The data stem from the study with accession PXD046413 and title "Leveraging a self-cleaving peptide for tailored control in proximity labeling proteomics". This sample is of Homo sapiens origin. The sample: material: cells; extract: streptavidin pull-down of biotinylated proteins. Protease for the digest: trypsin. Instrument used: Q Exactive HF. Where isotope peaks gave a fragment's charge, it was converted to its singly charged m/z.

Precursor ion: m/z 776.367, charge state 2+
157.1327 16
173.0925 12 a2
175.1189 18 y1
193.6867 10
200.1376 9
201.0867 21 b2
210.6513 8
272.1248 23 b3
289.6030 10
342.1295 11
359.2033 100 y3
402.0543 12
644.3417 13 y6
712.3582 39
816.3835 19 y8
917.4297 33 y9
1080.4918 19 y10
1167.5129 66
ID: EAAISYTGDVADPSR (very high)
PTMs: none; Chemical formula: C65H102N18O26; Theoretical neutral mass: 1550.7213 Da; Backbone bonds with an ion: 8 of 14; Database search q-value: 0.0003; Protein match: Pyruvate carboxylase, mitochondrial (PC, P11498); Residues: 701-715; Organism: Homo sapiens; Neutral mass: 1550.719 Da